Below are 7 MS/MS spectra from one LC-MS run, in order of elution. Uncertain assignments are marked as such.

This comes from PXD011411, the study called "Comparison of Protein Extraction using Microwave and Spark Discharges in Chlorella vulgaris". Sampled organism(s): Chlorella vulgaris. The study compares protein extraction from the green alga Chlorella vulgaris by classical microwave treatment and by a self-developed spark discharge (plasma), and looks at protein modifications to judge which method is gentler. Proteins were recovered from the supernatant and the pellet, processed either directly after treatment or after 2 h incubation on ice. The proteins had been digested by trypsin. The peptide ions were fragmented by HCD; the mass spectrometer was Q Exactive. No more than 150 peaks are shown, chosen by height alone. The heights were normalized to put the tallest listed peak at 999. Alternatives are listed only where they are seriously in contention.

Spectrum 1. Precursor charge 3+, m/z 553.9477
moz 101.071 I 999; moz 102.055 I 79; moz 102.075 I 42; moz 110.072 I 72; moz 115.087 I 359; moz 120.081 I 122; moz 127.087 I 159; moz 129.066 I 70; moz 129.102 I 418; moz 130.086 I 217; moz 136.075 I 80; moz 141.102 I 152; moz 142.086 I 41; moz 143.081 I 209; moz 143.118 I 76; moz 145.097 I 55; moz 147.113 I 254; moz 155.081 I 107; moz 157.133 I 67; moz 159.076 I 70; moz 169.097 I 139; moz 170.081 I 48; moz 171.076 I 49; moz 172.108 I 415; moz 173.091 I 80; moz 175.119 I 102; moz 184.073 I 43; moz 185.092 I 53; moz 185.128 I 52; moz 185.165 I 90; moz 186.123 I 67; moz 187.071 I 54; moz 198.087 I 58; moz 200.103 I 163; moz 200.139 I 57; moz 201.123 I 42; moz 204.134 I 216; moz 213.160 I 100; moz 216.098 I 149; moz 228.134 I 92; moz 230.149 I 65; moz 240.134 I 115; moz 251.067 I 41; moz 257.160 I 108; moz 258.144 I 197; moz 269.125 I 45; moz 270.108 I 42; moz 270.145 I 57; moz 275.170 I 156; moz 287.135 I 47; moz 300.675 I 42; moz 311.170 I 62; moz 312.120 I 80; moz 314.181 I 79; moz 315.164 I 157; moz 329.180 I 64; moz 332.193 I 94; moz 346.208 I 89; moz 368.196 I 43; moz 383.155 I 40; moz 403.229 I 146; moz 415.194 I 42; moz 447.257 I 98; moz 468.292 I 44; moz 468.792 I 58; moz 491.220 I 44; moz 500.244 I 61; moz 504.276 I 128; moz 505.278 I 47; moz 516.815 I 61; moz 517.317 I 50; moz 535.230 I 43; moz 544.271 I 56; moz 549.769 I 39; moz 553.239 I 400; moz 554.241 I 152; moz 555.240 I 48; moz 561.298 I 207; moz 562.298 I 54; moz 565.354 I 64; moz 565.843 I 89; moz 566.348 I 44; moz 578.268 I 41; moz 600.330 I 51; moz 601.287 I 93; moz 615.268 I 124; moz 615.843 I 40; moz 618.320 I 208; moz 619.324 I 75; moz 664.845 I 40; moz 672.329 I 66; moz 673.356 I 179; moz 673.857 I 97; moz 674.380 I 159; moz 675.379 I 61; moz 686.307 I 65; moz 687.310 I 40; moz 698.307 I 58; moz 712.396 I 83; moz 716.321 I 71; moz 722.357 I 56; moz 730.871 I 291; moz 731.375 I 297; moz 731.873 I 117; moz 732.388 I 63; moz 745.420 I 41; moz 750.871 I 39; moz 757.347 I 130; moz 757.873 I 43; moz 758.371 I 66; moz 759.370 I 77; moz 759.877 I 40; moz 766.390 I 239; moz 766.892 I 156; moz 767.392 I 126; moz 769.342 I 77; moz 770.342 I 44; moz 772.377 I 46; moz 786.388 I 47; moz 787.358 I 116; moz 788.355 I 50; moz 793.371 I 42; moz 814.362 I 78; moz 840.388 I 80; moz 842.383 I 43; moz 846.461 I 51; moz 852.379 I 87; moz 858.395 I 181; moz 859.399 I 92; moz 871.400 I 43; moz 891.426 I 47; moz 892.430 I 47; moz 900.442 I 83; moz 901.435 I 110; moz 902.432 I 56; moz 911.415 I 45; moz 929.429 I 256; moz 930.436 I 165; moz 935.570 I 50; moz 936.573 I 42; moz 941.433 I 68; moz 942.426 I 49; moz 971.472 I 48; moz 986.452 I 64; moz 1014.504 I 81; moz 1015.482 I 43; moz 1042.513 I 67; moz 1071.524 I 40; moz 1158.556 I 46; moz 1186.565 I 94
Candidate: [Carbamidomethyl]-AADDRIDTALNTAQK
Posterior probability: 0.85
Competing matches: another sequence or form - 0.15
Explained intensity: 39%
Bonds covered: 12 of 14
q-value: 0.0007
From protein: Uncharacterized protein (D9Q98_001600, A0A9D4TUM8)
Labelled peaks: 147.113 = y1, 275.170 = y2, 346.208 = y3, 447.257 = y4, 561.298 = y5, 674.380 = y6, 745.420 = y7, 846.461 = y8, 615.843 = y11++, 673.356 = y12++, 730.871 = y13++, 766.390 = y14++, 129.066 = b1, 200.103 = b2, 814.362 = b7, 986.452 = b9, 129.102 = y1-H2O, 130.086 = y1-NH3, 257.160 = y2-H2O, 258.144 = y2-NH3, 329.180 = y3-NH3, 544.271 = y5-NH3, 664.845 = y12-NH3++, 722.357 = y13-NH3++, 757.873 = y14-NH3++, 101.071 = a1, 172.108 = a2, 287.135 = a3, 415.194 = int(NTAQ), 500.244 = int(DDRI), 102.075 = a1 iso1, 562.298 = y5 iso1, 673.857 = y12++ iso1, 675.379 = y6 iso1, 731.375 = y13++ iso1, 731.873 = y13++ iso2, 758.371 = y14-NH3++ iso1, 766.892 = y14++ iso1, 767.392 = y14++ iso2

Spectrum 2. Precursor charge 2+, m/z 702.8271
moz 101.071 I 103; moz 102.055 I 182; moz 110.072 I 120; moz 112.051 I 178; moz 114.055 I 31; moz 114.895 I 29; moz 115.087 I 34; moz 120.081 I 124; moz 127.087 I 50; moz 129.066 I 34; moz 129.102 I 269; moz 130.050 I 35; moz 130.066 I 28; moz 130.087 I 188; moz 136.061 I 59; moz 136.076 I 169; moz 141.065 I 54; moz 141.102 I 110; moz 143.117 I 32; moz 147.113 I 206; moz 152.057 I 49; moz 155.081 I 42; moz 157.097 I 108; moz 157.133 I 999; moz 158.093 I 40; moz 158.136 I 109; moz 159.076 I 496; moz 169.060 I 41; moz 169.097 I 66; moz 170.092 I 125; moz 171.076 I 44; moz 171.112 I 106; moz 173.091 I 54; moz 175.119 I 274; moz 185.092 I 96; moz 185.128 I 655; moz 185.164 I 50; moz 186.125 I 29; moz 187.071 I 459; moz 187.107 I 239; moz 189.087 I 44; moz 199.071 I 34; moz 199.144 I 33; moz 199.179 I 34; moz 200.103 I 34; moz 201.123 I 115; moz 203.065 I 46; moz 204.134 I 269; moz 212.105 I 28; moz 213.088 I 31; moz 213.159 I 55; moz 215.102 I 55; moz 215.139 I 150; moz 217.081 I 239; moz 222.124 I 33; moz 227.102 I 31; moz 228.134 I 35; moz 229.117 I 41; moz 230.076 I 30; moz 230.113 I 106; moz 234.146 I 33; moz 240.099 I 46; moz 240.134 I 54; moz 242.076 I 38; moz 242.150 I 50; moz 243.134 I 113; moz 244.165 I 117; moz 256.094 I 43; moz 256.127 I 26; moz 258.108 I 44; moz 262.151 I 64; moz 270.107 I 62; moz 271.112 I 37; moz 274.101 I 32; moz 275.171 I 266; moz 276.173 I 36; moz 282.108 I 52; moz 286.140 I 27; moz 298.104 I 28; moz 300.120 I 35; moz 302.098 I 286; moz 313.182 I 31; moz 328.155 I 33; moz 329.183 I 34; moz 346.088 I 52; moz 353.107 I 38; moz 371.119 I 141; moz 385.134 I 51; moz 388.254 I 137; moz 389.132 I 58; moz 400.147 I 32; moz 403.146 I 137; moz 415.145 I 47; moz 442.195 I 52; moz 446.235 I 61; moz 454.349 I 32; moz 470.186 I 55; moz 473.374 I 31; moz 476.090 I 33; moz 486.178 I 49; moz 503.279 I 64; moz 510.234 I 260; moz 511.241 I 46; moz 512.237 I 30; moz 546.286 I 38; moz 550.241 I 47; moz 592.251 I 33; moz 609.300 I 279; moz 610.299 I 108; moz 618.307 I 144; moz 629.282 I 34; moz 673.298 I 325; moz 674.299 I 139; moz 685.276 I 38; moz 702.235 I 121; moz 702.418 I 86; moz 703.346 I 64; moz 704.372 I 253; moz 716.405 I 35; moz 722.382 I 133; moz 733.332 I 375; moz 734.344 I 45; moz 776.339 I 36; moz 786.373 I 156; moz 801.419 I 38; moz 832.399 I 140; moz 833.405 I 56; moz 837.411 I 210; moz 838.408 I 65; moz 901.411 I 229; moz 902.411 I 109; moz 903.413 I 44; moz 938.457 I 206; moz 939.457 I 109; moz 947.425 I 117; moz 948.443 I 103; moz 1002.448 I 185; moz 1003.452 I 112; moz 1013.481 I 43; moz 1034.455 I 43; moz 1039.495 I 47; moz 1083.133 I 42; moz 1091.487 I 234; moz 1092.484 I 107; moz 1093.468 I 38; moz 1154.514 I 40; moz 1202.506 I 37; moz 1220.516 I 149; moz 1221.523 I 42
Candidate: not identified

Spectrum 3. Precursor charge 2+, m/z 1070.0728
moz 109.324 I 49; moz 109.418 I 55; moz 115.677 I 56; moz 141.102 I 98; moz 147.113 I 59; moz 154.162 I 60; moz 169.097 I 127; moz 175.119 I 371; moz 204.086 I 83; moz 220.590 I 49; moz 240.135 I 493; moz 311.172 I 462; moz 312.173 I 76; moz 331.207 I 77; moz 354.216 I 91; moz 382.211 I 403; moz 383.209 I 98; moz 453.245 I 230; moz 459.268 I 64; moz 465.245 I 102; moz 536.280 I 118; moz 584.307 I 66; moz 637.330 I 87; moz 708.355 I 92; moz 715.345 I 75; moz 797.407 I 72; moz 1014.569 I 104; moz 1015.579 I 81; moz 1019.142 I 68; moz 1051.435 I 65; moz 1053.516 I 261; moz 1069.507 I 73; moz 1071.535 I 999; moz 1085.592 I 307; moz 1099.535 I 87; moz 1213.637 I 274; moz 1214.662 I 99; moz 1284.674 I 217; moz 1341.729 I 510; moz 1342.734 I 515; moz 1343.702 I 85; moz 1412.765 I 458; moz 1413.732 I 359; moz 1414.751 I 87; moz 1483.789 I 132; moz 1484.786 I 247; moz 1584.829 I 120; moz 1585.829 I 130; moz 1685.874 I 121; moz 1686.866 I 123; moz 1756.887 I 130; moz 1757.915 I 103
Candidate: APAAAATTAAGAQAGVQTAVQGVR picked at isotope +1
Posterior probability: 0.98
Competing matches: none in contention
Explained intensity: 64%
Bonds covered: 14 of 23
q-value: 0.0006
From protein: Uncharacterized protein (D9Q98_008985, A0A9D4TGZ0)
Labelled peaks: 175.119 = y1, 331.207 = y3, 459.268 = y4, 1014.569 = y10, 1085.592 = y11, 1341.729 = y14, 1412.765 = y15, 1483.789 = y16, 1584.829 = y17, 1685.874 = y18, 169.097 = b2, 240.135 = b3, 311.172 = b4, 382.211 = b5, 453.245 = b6, 797.407 = b10, 1053.516 = b13, 536.280 = b7-H2O, 637.330 = b8-H2O, 708.355 = b9-H2O, 141.102 = a2, 354.216 = a5, 312.173 = b4 iso1, 1015.579 = y10 iso1, 1342.734 = y14 iso1, 1484.786 = y16 iso1, 1585.829 = y17 iso1, 1686.866 = y18 iso1

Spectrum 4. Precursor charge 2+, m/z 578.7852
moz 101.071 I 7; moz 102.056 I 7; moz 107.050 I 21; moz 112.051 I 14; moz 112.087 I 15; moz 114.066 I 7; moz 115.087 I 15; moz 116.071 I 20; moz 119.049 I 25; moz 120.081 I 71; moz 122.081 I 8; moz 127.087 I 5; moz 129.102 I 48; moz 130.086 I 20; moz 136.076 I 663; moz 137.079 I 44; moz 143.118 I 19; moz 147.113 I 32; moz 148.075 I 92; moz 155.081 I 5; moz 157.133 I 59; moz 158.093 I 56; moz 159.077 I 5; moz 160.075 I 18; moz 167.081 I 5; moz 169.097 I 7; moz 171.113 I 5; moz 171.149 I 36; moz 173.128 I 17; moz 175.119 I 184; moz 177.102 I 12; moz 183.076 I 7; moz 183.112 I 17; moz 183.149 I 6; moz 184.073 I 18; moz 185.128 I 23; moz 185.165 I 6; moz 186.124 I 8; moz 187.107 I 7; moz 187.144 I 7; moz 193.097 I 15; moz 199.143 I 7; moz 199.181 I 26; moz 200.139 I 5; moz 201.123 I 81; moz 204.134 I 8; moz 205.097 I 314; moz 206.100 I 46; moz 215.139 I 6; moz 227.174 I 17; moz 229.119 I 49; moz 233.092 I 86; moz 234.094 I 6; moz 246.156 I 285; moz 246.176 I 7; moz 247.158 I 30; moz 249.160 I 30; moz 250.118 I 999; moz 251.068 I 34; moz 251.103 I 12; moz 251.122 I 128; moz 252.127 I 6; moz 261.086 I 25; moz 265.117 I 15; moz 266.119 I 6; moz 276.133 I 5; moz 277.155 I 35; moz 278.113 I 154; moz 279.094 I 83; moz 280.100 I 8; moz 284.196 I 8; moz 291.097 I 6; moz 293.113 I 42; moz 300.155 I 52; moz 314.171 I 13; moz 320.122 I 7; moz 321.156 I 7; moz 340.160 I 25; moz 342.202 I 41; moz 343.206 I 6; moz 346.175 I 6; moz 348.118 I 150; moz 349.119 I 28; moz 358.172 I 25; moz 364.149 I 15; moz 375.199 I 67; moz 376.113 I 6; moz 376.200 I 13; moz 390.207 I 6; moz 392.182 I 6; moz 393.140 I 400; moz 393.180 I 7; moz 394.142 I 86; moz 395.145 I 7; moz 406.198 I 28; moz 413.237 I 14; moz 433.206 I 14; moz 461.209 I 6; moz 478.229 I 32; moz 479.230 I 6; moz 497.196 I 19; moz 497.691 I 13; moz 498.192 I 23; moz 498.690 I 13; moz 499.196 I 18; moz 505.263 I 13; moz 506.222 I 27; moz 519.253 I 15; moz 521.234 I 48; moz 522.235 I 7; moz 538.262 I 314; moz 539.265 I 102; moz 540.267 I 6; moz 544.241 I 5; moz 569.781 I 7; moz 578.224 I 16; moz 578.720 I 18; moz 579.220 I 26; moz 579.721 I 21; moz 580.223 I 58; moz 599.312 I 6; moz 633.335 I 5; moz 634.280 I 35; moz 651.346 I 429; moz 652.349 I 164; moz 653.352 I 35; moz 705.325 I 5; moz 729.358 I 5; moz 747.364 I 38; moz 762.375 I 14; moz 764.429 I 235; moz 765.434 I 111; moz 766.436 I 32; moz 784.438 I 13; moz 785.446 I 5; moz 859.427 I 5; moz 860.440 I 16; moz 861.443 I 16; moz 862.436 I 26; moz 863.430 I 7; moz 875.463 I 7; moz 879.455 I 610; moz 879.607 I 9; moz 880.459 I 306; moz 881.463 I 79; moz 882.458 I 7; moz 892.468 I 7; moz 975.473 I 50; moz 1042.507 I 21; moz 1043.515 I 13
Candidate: [Carbamidomethyl]-GYDIIYEAR
Posterior probability: 0.70
Competing matches: another sequence or form - 0.30
Labelled peaks: 175.119 = y1, 246.156 = y2, 375.199 = y3, 538.262 = y4, 651.346 = y5, 764.429 = y6, 879.455 = y7, 278.113 = b2, 393.140 = b3, 506.222 = b4, 158.093 = y1-NH3, 358.172 = y3-NH3, 521.234 = y4-NH3, 633.335 = y5-H2O, 862.436 = y7-NH3, 250.118 = a2, 478.229 = a4, 569.781 = precursor-H2O++, 199.181 = int(II-CO), 201.123 = int(DI-CO), 227.174 = int(II), 229.119 = int(DI), 249.160 = int(IY-CO), 265.117 = int(YE-CO), 277.155 = int(IY), 293.113 = int(YE), 342.202 = int(DII), 364.149 = int(YEA), 392.182 = int(YDI), 406.198 = int(IYE), 505.263 = int(YDII), 102.056 = immonium E, 112.087 = immonium R-NH3, 136.076 = immonium Y, 137.079 = immonium Y iso1, 247.158 = y2 iso1, 251.122 = a2 iso1, 252.127 = a2 iso2, 266.119 = int(YE-CO) iso1, 343.206 = int(DII) iso1, 376.200 = y3 iso1, 394.142 = b3 iso1, 395.145 = b3 iso2, 479.230 = a4 iso1, 522.235 = y4-NH3 iso1, 539.265 = y4 iso1, 540.267 = y4 iso2, 652.349 = y5 iso1, 653.352 = y5 iso2, 765.434 = y6 iso1, 766.436 = y6 iso2, 880.459 = y7 iso1, 881.463 = y7 iso2

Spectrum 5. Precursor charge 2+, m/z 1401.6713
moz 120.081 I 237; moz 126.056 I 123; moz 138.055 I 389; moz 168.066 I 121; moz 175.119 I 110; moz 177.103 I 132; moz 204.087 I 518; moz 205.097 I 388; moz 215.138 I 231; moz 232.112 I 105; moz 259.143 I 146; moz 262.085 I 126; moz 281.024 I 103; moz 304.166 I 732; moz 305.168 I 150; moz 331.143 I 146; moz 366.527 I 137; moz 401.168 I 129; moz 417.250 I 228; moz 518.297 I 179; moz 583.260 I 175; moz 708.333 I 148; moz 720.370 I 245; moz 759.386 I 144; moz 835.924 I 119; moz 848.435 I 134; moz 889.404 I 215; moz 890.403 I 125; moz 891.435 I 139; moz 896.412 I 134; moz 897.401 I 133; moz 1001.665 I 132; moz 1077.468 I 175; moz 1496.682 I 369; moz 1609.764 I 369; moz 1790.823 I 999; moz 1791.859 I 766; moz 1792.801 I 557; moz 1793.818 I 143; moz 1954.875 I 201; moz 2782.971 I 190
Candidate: GFVLTC[Carbamidomethyl]VAYPTSDVTISTHQEEALY picked at isotope +1
Posterior probability: 0.90
Competing matches: none in contention
Explained intensity: 29%
Bonds covered: 6 of 24
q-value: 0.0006
From protein: Ferredoxin (D9Q98_004942, A0A9D4YWN5)
Labelled peaks: 889.404 = y7, 205.097 = b2, 304.166 = b3, 417.250 = b4, 518.297 = b5, 848.435 = b8, 759.386 = b7-H2O, 177.103 = a2, 331.143 = int(C[Carbamidomethyl]VA), 401.168 = int(PTSD), 120.081 = immonium F, 305.168 = b3 iso1, 890.403 = y7 iso1

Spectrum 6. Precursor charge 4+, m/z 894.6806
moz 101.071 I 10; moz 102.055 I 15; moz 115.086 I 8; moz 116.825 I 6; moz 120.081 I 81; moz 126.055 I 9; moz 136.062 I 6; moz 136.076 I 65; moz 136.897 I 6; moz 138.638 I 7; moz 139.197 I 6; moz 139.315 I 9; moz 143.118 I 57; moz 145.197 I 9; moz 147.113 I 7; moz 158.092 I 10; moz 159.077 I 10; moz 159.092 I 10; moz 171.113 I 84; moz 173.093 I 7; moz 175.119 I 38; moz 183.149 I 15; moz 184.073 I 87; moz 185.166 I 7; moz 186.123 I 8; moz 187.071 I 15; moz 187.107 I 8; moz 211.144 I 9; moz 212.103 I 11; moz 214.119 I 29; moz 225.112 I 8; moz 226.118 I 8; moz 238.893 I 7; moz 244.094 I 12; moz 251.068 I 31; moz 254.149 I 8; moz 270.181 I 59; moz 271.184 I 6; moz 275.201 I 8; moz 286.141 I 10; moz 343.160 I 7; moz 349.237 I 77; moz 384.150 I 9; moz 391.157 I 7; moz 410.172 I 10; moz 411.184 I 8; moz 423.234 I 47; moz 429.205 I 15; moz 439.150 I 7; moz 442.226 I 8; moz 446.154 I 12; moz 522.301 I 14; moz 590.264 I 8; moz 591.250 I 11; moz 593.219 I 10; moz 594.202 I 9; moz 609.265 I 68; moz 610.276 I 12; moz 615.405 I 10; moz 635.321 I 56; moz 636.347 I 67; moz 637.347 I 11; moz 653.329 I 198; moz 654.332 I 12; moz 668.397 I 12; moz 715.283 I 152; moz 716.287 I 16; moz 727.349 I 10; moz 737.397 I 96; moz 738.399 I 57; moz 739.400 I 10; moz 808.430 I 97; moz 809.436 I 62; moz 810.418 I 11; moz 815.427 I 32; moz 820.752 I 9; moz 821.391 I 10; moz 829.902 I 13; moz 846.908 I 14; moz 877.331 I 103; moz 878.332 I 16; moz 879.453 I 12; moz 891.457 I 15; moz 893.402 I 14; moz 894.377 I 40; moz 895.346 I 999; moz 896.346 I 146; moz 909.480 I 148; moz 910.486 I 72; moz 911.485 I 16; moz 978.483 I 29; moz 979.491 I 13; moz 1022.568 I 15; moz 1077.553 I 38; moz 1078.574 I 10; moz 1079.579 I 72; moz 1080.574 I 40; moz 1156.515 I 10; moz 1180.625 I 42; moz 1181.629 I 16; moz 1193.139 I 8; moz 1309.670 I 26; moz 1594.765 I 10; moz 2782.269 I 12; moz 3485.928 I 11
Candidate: AVVLDGLM[Oxidation]YVFGGESDVNGPNDETGLTATNVFTR picked at isotope +1
Posterior probability: 0.80
Competing matches: AVVLDGLM[Oxidation]YVFGGESDVN[Deamidated]GPNDETGLTATNVFTR - 0.15
From protein: Galactose oxidase (D9Q98_006265, A0A9D4TX69)
Labelled peaks (best match): 175.119 = y1, 423.234 = y3, 522.301 = y4, 636.347 = y5, 737.397 = y6, 808.430 = y7, 909.480 = y8, 1022.568 = y9, 1079.579 = y10, 1180.625 = y11, 1309.670 = y12, 846.908 = y16++, 171.113 = b2, 270.181 = b3, 668.397 = b7, 815.427 = b8, 978.483 = b9, 1077.553 = b10, 158.092 = y1-NH3, 891.457 = y8-H2O, 143.118 = a2, 159.077 = int(TG), 173.093 = int(TA), 186.123 = int(VN-CO), 187.071 = int(GE), 212.103 = int(PN), 214.119 = int(VN), 244.094 = int(GGE), 286.141 = int(LDG), 384.150 = int(GPND), 410.172 = int(M[Oxidation]YV), 102.055 = immonium E, 120.081 = immonium F, 136.076 = immonium Y, 271.184 = b3 iso1, 637.347 = y5 iso1, 738.399 = y6 iso1, 739.400 = y6 iso2, 809.436 = y7 iso1, 910.486 = y8 iso1, 911.485 = y8 iso2, 979.491 = b9 iso1, 1080.574 = y10 iso1, 1181.629 = y11 iso1

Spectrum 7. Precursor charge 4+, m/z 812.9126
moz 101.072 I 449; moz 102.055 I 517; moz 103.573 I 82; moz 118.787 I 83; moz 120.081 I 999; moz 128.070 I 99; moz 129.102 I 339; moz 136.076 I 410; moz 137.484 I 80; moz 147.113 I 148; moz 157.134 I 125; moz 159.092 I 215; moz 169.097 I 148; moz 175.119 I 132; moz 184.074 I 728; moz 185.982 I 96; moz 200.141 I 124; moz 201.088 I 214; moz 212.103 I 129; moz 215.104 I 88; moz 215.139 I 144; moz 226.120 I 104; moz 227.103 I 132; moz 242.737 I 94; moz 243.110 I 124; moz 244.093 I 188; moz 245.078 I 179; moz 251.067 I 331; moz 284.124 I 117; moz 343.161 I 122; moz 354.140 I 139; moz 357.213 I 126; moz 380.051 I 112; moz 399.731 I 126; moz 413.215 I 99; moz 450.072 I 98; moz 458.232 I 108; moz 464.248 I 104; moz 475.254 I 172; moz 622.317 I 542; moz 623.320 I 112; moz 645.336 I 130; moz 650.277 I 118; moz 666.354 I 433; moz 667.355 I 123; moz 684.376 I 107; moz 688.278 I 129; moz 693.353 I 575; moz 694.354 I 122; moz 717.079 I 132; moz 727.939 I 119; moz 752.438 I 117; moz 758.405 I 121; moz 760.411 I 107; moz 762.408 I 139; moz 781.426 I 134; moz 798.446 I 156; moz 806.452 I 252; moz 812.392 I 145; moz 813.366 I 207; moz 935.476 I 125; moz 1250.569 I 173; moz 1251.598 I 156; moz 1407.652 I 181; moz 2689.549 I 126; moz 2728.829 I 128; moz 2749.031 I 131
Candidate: QNQVTILVNEAESAQTIGVDEAEIAFQEAK picked at isotope +3
Posterior probability: 0.85
Competing matches: another sequence or form - 0.15
Explained intensity: 45%
Bonds covered: 9 of 29
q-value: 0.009
Labelled peaks: 147.113 = y1, 475.254 = y4, 622.317 = y5, 693.353 = y6, 806.452 = y7, 935.476 = y8, 1250.569 = y11, 243.110 = b2, 684.376 = b6, 129.102 = y1-H2O, 200.141 = y2-H2O, 458.232 = y4-NH3, 354.140 = b3-NH3, 666.354 = b6-H2O, 101.072 = a1, 343.161 = int(VNE), 102.055 = immonium E, 120.081 = immonium F, 623.320 = y5 iso1, 667.355 = b6-H2O iso1, 694.354 = y6 iso1